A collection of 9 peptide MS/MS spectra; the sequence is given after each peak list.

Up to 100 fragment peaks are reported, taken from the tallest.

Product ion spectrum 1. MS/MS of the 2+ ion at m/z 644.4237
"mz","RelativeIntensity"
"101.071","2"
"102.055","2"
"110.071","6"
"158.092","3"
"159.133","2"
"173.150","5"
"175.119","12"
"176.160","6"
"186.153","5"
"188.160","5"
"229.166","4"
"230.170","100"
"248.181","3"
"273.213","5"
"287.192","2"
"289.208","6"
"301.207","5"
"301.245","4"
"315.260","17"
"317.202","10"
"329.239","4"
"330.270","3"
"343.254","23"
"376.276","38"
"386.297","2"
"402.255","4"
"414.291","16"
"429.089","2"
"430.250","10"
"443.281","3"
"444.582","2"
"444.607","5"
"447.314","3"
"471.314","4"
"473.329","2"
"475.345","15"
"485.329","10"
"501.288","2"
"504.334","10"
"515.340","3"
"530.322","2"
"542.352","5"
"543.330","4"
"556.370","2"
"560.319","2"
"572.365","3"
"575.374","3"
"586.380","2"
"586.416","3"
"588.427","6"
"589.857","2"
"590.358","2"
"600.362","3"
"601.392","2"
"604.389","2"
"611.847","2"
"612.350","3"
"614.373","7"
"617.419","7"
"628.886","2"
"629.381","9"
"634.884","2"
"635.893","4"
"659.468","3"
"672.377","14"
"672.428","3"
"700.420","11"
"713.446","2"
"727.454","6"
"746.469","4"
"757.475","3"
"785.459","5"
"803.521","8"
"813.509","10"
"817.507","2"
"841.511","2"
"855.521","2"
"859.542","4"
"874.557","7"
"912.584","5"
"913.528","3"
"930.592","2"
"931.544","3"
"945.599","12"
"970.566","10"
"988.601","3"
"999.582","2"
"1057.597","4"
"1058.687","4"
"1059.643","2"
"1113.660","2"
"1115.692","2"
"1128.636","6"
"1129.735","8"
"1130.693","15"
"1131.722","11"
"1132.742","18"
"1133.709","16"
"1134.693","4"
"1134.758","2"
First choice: [+229.1629]-LAAGSAIVK[+229.1629] 0.99
Matched intensity: 45%; Order not fixed by the main ion series: none
Fragment ions:
230.170  intact tag
315.260  a1
343.254  b1
376.276  y1
386.297  a2
414.291  b2
475.345  y2
485.329  b3
542.352  b4
588.427  y3
601.392  a5
629.381  b5
659.468  y4
672.428  a6
700.420  b6
803.521  y6
813.509  b7
874.557  y7
945.599  y8

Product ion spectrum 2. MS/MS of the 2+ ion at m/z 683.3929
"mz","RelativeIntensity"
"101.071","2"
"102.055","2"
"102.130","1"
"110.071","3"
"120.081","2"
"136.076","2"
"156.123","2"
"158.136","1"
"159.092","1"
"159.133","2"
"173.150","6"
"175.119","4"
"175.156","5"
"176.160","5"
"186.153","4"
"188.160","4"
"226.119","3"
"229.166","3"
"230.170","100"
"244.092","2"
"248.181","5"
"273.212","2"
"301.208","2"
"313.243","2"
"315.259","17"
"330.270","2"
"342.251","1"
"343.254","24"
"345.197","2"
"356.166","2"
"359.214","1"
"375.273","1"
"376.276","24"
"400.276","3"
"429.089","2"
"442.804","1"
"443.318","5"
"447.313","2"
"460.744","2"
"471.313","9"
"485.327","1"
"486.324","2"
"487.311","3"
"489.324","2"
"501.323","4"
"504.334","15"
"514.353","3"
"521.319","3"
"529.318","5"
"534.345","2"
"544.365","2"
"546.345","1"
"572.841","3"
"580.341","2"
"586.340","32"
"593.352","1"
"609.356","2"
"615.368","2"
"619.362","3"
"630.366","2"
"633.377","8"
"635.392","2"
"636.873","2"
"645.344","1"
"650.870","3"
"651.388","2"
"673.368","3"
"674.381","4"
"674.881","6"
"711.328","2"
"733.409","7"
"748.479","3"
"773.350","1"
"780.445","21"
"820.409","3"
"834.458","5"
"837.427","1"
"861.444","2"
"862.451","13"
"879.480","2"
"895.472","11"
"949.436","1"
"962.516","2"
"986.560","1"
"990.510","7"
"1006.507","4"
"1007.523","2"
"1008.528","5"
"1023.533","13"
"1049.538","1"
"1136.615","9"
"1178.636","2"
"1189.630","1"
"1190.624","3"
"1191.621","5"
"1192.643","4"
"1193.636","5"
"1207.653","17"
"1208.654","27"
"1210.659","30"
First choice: [+229.1629]-LQDFEQK[+229.1629] 0.99
Matched intensity: 57%; Species: Rattus norvegicus; Order not fixed by the main ion series: none
Fragment ions:
101.071  Q immonium
102.055  E immonium
120.081  F immonium
230.170  intact tag
315.259  a1
343.254  b1
376.276  y1
443.318  a2
471.313  b2
486.324  y2-H2O
487.311  y2-NH3
504.334  y2
586.340  b3
615.368  y3-H2O
633.377  y3
674.381  precursor-H2O^2+
674.881  precursor-NH3^2+
733.409  b4
780.445  y4
834.458  a5
862.451  b5
895.472  y5
962.516  a6
990.510  b6
1006.507  y6-NH3
1023.533  y6

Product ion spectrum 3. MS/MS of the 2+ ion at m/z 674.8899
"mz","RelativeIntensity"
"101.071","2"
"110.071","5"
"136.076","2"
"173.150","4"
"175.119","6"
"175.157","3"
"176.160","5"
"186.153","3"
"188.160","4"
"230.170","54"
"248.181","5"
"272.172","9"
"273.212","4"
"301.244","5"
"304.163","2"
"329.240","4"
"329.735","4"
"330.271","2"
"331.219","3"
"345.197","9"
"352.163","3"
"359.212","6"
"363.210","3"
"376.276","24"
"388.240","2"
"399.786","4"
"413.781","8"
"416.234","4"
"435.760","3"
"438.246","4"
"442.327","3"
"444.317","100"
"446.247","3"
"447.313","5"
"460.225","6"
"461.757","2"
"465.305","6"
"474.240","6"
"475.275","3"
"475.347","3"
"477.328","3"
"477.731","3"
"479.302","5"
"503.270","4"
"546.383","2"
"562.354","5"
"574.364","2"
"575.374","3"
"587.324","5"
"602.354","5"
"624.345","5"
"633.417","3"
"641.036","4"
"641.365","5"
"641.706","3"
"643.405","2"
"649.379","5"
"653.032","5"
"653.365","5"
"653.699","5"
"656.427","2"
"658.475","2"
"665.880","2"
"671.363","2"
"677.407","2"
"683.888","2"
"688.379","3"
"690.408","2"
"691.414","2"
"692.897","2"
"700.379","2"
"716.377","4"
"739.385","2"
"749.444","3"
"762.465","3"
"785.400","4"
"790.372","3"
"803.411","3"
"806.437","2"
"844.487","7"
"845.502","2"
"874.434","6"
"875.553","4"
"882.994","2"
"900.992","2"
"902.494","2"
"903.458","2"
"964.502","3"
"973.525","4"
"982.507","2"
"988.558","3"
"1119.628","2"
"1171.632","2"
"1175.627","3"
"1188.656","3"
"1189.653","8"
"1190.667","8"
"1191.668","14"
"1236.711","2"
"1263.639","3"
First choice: [+229.1629]-DEIESAVK[+229.1629] 0.90
Matched intensity: 25%; Order not fixed by the main ion series: none
Fragment ions:
230.170  intact tag
345.197  b1
376.276  y1
446.247  a2
474.240  b2
475.347  y2
546.383  y3
587.324  b3
633.417  y4
665.880  precursor-H2O^2+
688.379  a4
716.377  b4
762.465  y5
785.400  b5-H2O
803.411  b5
874.434  b6
875.553  y6

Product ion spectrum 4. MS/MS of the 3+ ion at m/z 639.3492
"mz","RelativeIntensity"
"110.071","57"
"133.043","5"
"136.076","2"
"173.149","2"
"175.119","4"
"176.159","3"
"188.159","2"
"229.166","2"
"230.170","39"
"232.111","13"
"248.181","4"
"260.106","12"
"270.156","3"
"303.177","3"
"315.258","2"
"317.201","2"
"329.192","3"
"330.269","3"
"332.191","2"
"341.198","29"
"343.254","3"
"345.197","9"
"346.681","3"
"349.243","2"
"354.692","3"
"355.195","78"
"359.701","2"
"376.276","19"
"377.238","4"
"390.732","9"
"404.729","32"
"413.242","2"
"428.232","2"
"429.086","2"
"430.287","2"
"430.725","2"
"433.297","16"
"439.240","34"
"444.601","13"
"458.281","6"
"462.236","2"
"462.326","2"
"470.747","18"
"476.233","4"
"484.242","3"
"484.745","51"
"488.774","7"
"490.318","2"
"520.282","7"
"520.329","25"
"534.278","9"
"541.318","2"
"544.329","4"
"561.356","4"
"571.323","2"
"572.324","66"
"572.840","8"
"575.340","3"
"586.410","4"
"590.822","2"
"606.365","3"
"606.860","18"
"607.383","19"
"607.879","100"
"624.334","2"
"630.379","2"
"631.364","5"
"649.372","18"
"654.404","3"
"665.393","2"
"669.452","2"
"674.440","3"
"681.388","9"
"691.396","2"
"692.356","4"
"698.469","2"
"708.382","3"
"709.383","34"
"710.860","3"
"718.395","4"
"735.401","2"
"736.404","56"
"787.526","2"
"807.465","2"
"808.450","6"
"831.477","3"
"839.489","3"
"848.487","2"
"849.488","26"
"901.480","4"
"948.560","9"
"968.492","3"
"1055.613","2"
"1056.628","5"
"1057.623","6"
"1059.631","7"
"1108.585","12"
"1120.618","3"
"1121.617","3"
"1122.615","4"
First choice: [+229.1629]-DLNHVC[+57.0215]VISESGK[+229.1629] 0.99
Matched intensity: 61%; Order not fixed by the main ion series: none
Fragment ions:
110.071  H immonium
133.043  C(cam) immonium
230.170  intact tag
232.111  int(VC[+57.0215]-CO)
260.106  int(VC[+57.0215])
317.201  a1
345.197  b1
346.681  b4-NH3^2+
355.195  b4^2+
359.701  y5-H2O^2+
376.276  y1
404.729  b5^2+
430.287  a2
433.297  y2
458.281  b2
476.233  b6-NH3^2+
484.745  b6^2+
520.329  y3
534.278  b7^2+
544.329  a3
572.324  b3
590.822  b8^2+
631.364  y4-H2O
649.372  y4
681.388  a4
692.356  b4-NH3
709.383  b4
718.395  y5-H2O
736.404  y5
808.450  b5
831.477  y6-H2O
849.488  y6
948.560  y7
1108.585  y8

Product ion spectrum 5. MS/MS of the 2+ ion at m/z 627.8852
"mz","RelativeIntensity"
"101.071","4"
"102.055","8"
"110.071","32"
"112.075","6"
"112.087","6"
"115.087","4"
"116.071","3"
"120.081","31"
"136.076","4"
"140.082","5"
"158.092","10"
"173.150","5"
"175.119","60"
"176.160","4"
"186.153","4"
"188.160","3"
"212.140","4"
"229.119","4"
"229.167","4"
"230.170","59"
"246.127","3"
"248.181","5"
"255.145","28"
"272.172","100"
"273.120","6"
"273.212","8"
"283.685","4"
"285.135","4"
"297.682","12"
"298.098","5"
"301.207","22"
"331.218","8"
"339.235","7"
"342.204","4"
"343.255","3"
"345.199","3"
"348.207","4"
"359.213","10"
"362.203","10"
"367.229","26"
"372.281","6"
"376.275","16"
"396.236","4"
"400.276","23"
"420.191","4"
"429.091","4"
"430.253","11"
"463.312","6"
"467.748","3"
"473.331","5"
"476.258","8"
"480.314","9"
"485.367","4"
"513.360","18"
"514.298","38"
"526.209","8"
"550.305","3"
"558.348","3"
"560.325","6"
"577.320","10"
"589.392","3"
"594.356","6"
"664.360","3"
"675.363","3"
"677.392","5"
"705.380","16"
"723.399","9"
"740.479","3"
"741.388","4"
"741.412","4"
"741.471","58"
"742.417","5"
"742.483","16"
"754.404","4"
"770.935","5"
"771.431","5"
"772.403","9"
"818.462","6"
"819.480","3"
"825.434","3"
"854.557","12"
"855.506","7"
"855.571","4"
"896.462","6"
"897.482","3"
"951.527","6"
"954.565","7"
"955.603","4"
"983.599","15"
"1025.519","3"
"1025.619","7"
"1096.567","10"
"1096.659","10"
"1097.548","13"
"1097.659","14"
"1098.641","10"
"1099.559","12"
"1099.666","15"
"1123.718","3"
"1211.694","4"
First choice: [+229.1629]-AVLLDLEPR 0.99
Matched intensity: 46%; Order not fixed by the main ion series: L4-D5
Fragment ions:
102.055  E immonium
112.087  R-NH3 immonium
158.092  y1-NH3
175.119  y1
230.170  intact tag
255.145  y2-NH3
272.172  y2
273.212  a1
301.207  b1
342.204  int(LLD)
372.281  a2
400.276  b2
485.367  a3
513.360  b3
514.298  y4
741.471  b5
854.557  b6
954.565  y8
955.603  a7
983.599  b7

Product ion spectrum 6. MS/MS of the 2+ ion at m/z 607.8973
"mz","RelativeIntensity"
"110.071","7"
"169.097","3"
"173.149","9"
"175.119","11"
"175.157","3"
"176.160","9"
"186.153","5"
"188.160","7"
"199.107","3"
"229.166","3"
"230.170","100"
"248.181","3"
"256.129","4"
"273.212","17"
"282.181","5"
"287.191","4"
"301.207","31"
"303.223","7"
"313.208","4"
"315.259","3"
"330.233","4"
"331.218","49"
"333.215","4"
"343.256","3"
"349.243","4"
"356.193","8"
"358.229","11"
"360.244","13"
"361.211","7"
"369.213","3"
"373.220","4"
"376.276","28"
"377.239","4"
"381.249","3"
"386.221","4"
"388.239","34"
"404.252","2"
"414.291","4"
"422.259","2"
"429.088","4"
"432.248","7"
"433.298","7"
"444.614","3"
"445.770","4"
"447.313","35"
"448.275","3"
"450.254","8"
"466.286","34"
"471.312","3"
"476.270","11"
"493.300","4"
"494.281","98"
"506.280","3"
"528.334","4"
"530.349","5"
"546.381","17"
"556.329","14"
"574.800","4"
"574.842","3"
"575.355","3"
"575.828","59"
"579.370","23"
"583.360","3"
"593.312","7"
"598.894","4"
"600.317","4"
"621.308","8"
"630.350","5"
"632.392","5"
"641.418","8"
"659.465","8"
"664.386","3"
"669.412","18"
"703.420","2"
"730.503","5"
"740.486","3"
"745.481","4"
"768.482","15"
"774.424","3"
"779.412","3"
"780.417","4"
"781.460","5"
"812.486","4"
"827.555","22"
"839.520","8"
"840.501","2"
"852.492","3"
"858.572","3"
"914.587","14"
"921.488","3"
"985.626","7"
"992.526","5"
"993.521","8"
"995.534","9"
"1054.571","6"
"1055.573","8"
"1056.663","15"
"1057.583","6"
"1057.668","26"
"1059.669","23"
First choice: [+229.1629]-ASPALVAK[+229.1629] 0.99
Matched intensity: 39%; Species: Rattus norvegicus; Order not fixed by the main ion series: none
Fragment ions:
230.170  intact tag
256.129  int(SPA)
273.212  a1
282.181  int(PAL)
301.207  b1
330.233  y4^2+
360.244  a2
369.213  int(SPAL)
376.276  y1
381.249  int(PALV)
388.239  b2
447.313  y2
528.334  a4
546.381  y3
556.329  b4
598.894  precursor-H2O^2+
641.418  a5
659.465  y4
669.412  b5
730.503  y5
740.486  a6
768.482  b6
827.555  y6
839.520  b7
914.587  y7

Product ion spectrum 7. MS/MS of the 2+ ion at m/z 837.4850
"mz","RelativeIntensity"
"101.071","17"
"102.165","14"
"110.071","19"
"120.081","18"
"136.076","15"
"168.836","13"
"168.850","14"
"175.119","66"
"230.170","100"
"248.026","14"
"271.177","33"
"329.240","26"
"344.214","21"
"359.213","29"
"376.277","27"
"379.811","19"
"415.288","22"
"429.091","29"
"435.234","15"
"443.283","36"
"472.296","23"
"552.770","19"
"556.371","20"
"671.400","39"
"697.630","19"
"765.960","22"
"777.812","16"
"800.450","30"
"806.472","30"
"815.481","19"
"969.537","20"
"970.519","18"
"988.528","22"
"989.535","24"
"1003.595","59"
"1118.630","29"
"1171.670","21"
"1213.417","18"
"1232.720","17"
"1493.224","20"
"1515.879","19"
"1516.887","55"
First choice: [+229.1629]-GGVLDESTIATILR 0.99
Matched intensity: 47%; Species: Rattus norvegicus; Order not fixed by the main ion series: G1-G2, S7-T8, I9-L13
Fragment ions:
175.119  y1
230.170  intact tag
271.177  y2-NH3
344.214  b2
415.288  a3
443.283  b3
556.371  b4
671.400  b5
800.450  b6
970.519  b8-H2O
988.528  b8
989.535  b8 isotope
1003.595  y9
1118.630  y10

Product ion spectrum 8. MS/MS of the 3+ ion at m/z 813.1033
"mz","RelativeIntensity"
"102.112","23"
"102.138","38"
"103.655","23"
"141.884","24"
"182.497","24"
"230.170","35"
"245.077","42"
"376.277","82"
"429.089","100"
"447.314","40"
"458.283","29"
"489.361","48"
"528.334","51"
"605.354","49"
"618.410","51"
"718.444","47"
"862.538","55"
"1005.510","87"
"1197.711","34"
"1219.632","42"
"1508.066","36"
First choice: [+229.1629]-DIFLDDGVDEQVLMELK[+229.1629] 0.99
Matched intensity: 59%; Species: Rattus norvegicus; Order not fixed by the main ion series: D1-I2, D5-G7, V8-D9, E10-V12, L13-M14
Fragment ions:
230.170  intact tag
245.077  int(DE)
376.277  y1
458.283  b2
489.361  y2
605.354  b3
618.410  y3
718.444  b4
862.538  y5
1005.510  b7
1219.632  b9

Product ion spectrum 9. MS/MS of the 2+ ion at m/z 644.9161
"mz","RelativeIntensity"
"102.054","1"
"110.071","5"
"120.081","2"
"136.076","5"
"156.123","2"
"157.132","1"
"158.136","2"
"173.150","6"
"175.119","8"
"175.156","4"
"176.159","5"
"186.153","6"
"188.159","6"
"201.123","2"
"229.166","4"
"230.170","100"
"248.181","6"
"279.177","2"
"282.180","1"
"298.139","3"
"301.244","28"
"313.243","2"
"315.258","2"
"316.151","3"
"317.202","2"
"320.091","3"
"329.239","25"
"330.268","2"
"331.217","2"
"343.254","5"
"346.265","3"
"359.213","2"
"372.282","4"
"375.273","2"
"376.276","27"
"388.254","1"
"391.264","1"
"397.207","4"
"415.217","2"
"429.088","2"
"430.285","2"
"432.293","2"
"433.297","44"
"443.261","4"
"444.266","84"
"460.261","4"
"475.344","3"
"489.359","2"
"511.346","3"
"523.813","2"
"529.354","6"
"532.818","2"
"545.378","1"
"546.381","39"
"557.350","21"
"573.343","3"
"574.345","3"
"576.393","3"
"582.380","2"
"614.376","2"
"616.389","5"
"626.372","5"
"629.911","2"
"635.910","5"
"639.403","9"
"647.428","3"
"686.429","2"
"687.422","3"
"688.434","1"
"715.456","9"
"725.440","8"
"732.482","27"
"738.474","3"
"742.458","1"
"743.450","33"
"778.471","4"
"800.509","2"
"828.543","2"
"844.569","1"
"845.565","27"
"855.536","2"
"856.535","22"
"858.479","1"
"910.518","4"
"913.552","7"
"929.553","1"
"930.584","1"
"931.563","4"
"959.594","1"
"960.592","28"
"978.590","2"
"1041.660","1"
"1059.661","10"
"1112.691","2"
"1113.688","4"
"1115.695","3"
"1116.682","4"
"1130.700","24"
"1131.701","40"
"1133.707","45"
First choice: [+229.1629]-VDLSVLGK[+229.1629] 0.99
Matched intensity: 63%; Species: Rattus norvegicus; Order not fixed by the main ion series: S4-V5
Fragment ions:
201.123  int(LS)
230.170  intact tag
298.139  int(DLS-H2O)
301.244  a1
316.151  int(DLS)
329.239  b1
376.276  y1
415.217  int(DLSV)
433.297  y2
444.266  b2
529.354  a3
546.381  y3
557.350  b3
626.372  b4-H2O
635.910  precursor-H2O^2+
715.456  y5-NH3
725.440  b5-H2O
732.482  y5
743.450  b5
828.543  y6-NH3
845.565  y6
856.535  b6
913.552  b7
960.592  y7

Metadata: Sampled organism(s): Rattus norvegicus. The proteins were cleaved with trypsin. Measurements were performed with LTQ Orbitrap Elite as the instrument.